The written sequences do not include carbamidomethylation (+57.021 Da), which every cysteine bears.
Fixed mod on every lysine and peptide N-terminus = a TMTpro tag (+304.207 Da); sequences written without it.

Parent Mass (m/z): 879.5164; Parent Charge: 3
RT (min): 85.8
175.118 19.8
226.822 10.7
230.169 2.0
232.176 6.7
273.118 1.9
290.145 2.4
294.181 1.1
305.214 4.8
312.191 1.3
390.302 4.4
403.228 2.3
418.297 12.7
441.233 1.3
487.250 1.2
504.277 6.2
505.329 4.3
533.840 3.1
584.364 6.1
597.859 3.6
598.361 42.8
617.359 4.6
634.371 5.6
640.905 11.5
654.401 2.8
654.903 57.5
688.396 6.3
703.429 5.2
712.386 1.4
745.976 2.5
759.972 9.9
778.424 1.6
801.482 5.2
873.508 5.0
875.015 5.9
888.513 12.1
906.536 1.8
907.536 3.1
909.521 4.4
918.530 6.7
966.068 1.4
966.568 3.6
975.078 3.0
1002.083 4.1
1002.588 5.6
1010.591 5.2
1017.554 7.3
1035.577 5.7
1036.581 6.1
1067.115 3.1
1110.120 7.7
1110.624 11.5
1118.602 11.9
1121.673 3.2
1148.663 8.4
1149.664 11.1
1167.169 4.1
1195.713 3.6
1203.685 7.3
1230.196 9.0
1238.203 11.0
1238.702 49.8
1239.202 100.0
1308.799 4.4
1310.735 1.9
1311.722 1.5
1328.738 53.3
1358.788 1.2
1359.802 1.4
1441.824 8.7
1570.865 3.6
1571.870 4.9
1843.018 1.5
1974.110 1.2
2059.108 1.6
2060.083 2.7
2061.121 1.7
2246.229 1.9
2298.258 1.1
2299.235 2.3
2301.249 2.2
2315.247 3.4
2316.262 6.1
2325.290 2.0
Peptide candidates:
  LSEKELPLTESLALTIDR, probability 0.99
Mods: only the fixed ones
Mass error: -0.7 ppm
Backbone bonds with an ion: 17 of 17
Order not fixed by the main ion series: none
Interpreted peaks: y1 at 175.118, y2-NH3 at 273.118, y2 at 290.145, internal PLT-H2O at 294.181, whole tag at 305.214, internal PLT at 312.191, a1 at 390.302, y3 at 403.228, b1 at 418.297, internal PLTE at 441.233, y4-NH3 at 487.250, y4 at 504.277, b2 at 505.329, b4 2+ at 533.840, b5 2+ at 598.361, y5 at 617.359, b3 at 634.371, b6 2+ at 654.903, y6 at 688.396, b7 2+ at 703.429, b8 2+ at 759.972, internal SEKE at 778.424, y7 at 801.482, parent-H2O 3+ at 873.508, b10 2+ at 875.015, y8 at 888.513, b11-H2O 2+ at 909.521, b11 2+ at 918.530, b12-H2O 2+ at 966.068, b12-NH3 2+ at 966.568, b12 2+ at 975.078, y15 2+ at 1002.083, y15 2+ isotope at 1002.588, b13 2+ at 1010.591, y9 at 1017.554, y17 2+ at 1110.120, y17 2+ isotope at 1110.624, y10 at 1118.602, b5 at 1195.713, b6 at 1308.799, y12-H2O at 1310.735, y12-NH3 at 1311.722, y12 at 1328.738, y13 at 1441.824, y14 at 1570.865, y14 isotope at 1571.870

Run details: Digestion was done with trypsin. Note that the instrument was Orbitrap Fusion Lumos.